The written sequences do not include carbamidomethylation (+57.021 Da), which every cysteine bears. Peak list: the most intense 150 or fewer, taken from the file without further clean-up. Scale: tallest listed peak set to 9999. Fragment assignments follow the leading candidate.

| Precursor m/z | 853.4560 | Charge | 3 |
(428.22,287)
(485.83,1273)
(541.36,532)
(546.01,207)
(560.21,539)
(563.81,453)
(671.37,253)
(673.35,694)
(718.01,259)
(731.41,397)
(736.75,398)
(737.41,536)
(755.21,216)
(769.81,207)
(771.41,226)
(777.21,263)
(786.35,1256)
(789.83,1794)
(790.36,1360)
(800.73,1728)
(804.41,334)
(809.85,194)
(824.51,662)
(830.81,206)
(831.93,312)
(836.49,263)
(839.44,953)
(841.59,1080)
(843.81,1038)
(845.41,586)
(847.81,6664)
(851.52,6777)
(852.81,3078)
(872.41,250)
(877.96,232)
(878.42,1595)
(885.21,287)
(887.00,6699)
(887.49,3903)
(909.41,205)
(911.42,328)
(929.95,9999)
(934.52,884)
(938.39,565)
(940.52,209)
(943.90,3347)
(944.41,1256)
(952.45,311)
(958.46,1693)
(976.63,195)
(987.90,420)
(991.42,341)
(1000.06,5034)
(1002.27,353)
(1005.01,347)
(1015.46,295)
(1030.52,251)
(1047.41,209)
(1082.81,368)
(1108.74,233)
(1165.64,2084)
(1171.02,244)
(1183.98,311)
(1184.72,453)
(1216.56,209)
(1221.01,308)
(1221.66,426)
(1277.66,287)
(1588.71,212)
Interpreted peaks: 563.81 y11++, 800.73 y15++, 887.00 y17++ +AT, 943.90 y18++ +L, 1000.06 y19++ +L, 1165.64 y22++ +DSE, 560.21 b5, 673.35 b6 +L, 786.35 b7 +L, 958.46 b9 +AT, 1216.56 b11 +EE, 1588.71 b15, 845.41 b16++ +T, 934.52 y18-H2O++, 839.44 b8-H2O, 940.52 b9-H2O, 878.42 y17-NH3++ or y17-H2O++, 847.81 parent-H2O+++
Plausible peptides:
- DLDSELLATEETDGVTLKKPIATV | secure, 99%
Modified residues: none | Theoretical neutral mass: 2557.3374 Da | Explained intensity: 44% | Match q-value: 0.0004 | Source protein: Adenylylsulfate reductase, beta subunit (dsmv_0619, S7UPH6) | Residues: 122-145 | Protein's organism: Desulfococcus multivorans | Measured neutral mass: 2557.346 Da

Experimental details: The sample was prepared from Desulfococcus multivorans DSM 2059. Sample conditions: strain: 1be1 (DSM 2059); material: cells; extract: whole-cell lysate, tryptic digest (soluble proteins, shotgun). Cleavage enzyme: trypsin. Data acquired on Bruker Daltonics amaZon series. The fragment scans are low resolution (about ±0.5 m/z).